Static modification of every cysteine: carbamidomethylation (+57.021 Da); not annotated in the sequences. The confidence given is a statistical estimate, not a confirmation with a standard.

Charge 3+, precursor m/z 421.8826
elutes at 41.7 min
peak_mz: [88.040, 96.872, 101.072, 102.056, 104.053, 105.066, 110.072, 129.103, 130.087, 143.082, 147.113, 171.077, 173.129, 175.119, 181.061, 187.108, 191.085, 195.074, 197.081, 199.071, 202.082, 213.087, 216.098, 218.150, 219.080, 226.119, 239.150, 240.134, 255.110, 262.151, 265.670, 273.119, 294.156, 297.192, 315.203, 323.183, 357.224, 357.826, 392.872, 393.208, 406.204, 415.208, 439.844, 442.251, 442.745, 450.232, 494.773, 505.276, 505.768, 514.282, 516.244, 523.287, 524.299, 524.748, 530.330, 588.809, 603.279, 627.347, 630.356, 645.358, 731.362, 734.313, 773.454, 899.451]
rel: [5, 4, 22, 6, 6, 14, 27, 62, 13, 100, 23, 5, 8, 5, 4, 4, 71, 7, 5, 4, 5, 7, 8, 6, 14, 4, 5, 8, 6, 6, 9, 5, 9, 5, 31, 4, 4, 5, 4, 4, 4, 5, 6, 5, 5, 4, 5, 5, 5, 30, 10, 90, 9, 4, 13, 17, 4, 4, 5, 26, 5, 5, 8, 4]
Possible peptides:
1. SMGSQKDSKPAK 99%
PTMs: none
From protein: 5'-3' exoribonuclease 1 (XRN1, P22147)
Residues: 1307-1318
Neutral mass: 1262.626 Da
Peak identities: 523.287 y10^2+, 191.085 a2, 129.103 y1-H2O, 315.203 y3, 514.282 y10-H2O^2+, 645.358 y6, 147.113 y1, 101.072 Imm-Q, 588.809 y11^2+, 219.080 b2, 130.087 y1-NH3, 530.330 y5, 265.670 y5^2+, 216.098 int SQ, 773.454 y7, 218.150 y2, 104.053 Imm-M, 255.110 int GSQ-H2O, 273.119 int GSQ, 734.313 b7, 494.773 y9^2+, 442.745 y8-NH3^2+, 88.040 Imm-D, 442.251 y8-H2O^2+, 297.192 y3-H2O, 323.183 y6^2+, 393.208 y11^3+ M+1, 392.872 y11^3+, 627.347 y6-H2O

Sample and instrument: Organism(s): Saccharomyces cerevisiae. Experimental condition: treatment: anti-FLAG pull-down (bait Xrn1-FLAG); extract: SDS-PAGE in-gel tryptic digest. Digestion protease: trypsin. Peptides were fragmented with HCD and the spectra were recorded on Q Exactive.